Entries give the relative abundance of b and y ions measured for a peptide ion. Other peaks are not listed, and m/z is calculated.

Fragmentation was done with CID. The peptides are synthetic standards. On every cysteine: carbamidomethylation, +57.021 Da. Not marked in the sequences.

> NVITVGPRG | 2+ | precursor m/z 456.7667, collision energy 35
214.12; 400 b2+
327.20; 290 b3+
329.19; 110 y3+
350.21; 30 y7++
386.21; 470 y4+
399.75; 30 y8++
419.25; 40 b8++
428.25; 140 b4+
485.28; 150 y5+
527.32; 140 b5+
584.34; 70 b6+
586.33; 480 y6+
699.41; 1000 y7+

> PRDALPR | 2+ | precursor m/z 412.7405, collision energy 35
175.12; 150 y1+
254.16; 540 b2+
272.17; 340 y2+
286.16; 20 y5++
325.68; 50 b6++
364.21; 210 y6++
369.19; 1000 b3+
385.26; 120 y3+
440.23; 40 b4+
456.29; 900 y4+
553.31; 730 b5+
571.32; 880 y5+
650.36; 130 b6+

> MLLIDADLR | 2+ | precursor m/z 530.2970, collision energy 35
175.12; 20 y1+
245.13; 490 b2+
288.20; 220 y2+
358.22; 450 b3+
403.23; 50 y3+
408.23; 120 y7++
464.78; 40 y8++
471.30; 220 b4+
474.27; 150 y4+
586.33; 70 b5+
589.29; 690 y5+
657.36; 30 b6+
702.38; 750 y6+
772.39; 110 b7+
815.46; 1000 y7+
885.48; 10 b8+
928.55; 70 y8+

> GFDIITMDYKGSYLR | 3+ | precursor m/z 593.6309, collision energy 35
205.10; 40 b2+
320.12; 100 b3+
362.21; 20 y6++
433.21; 120 b4+
443.74; 60 y7++
501.26; 70 y8++
538.30; 10 y4+
546.29; 110 b5+
566.78; 130 y9++
617.30; 250 y10++
647.34; 40 b6+
664.81; 20 b12++
673.84; 490 y11++
730.38; 280 y12++
778.38; 40 b7+
787.90; 1000 y13++

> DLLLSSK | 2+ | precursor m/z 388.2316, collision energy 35
147.11; 70 y1+
229.12; 520 b2+
234.14; 100 y2+
542.32; 20 b5+
547.34; 1000 y5+
629.35; 20 b6+

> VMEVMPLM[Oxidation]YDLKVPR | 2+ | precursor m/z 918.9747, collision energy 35
272.17; 47 y2+
360.16; 125 b3+
371.24; 62 y3+
459.23; 94 b4+
499.34; 47 y4+
519.28; 16 y8++
590.27; 62 b5+
612.42; 188 y5+
624.34; 250 y10++
689.86; 266 y11++
727.45; 62 y6+
739.40; 94 y12++
783.39; 31 b13++
800.40; 16 b7+
803.92; 156 y13++
831.92; 31 b14++
869.44; 62 y14++
890.51; 141 y7+
947.44; 16 b8+
1037.54; 47 y8+
1110.50; 31 b9+
1150.63; 47 y9+
1225.53; 62 b10+
1247.68; 1000 y10+
1338.61; 31 b11+
1378.72; 188 y11+
1466.71; 47 b12+
1477.79; 31 y12+
1565.78; 141 b13+